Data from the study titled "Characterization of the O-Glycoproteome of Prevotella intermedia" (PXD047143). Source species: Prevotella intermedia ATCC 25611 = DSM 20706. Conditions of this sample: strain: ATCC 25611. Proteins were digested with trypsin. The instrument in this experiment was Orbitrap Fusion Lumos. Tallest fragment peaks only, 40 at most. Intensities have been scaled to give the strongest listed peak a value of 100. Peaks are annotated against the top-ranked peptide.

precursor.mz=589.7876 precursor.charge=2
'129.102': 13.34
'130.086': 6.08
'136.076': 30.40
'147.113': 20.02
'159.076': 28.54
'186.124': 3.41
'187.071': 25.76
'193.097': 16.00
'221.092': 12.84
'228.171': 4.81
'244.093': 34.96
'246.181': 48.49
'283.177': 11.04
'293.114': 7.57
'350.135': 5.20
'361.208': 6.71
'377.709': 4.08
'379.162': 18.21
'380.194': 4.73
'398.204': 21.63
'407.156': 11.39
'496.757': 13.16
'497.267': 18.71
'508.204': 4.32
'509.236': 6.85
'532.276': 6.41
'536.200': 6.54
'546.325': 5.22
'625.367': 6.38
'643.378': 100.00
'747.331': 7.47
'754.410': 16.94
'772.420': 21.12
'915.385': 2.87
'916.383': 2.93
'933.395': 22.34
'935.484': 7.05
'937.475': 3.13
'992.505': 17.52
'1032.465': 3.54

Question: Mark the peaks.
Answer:
m/z 147.113: y1 +K
m/z 246.181: y2 +V
m/z 361.208: y3 +D
m/z 546.325: y5 +GK
m/z 643.378: y6 +P
m/z 772.420: y7 +E
m/z 935.484: y8 +Y
m/z 992.505: y9 +G
m/z 496.757: y9++
m/z 532.276: y10++ +A
m/z 187.071: b2 +DA
m/z 244.093: b3 +G
m/z 407.156: b4 +Y
m/z 536.200: b5 +E
m/z 933.395: b9
m/z 1032.465: b10 +V
m/z 129.102: y1-H2O
m/z 130.086: y1-NH3
m/z 228.171: y2-H2O
m/z 625.367: y6-H2O
m/z 754.410: y7-H2O
m/z 377.709: y7-H2O++
m/z 915.385: b9-H2O
m/z 159.076: a2
m/z 379.162: a4
m/z 508.204: a5
m/z 186.124: int(GK)
m/z 193.097: int(GY-CO)
m/z 221.092: int(GY)
m/z 283.177: int(PGK)
m/z 293.114: int(YE)
m/z 350.135: int(GYE)
m/z 398.204: int(PGKD)
m/z 136.076: Y immonium
m/z 916.383: b9-H2O isotope

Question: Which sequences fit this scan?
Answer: DAGYEPGKDVK - 99%